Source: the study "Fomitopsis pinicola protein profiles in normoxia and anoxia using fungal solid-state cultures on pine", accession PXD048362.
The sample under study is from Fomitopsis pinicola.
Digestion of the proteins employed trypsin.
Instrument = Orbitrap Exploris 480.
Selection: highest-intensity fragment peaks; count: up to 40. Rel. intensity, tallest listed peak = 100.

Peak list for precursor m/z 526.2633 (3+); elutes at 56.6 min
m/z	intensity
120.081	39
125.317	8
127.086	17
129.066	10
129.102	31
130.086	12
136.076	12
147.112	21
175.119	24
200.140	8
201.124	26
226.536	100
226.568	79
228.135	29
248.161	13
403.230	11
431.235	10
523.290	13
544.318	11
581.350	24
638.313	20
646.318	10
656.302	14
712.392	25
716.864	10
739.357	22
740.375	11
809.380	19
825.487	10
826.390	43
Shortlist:
- VWRPGDDIDGAFTK (confidence 99%)
Formula: C71H105N19O22; Precursor error: -0.1 ppm; Matched intensity: 35%; Bonds covered: 7 of 13; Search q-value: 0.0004; Source protein: GB1/RHD3-type G domain-containing protein (SEY1, S8G2Q9); Neutral mass: 1575.768 Da
Assigned peaks: 147.112 y(1) | 248.161 y(2) | 523.290 y(5) | 638.313 y(6) | 646.318 y(12)++ | 739.357 y(13)++ | 826.390 b(7) | 129.102 y(1)-H2O | 130.086 y(1)-NH3 | 656.302 b(12)-H2O++ | 120.081 imm. F